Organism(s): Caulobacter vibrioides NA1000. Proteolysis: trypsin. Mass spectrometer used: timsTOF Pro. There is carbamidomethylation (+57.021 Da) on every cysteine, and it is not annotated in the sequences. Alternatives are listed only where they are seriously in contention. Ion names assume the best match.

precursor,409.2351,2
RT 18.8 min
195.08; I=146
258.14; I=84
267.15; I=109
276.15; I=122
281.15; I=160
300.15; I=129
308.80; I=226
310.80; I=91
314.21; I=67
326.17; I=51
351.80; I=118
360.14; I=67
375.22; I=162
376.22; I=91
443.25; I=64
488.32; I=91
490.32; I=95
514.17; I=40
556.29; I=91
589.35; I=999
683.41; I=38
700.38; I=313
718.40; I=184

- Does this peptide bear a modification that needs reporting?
  Negative.

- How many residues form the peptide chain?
  7 residues long.

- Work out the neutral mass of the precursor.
  From (m/z − 1.00728) × 2 we get 816.456 Da.

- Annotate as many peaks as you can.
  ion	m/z
y2 +EK	276.15
y3 +V	375.22
y5 +TI	589.35
y6 +E	718.40
b4	443.25
y2-H2O	258.14
y6-H2O	700.38

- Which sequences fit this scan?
  - VETIVEK	0.95

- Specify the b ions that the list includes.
  b4.

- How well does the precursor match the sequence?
  Expected m/z 409.2369; deviation -4.4 ppm.

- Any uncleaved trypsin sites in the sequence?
  No site was missed.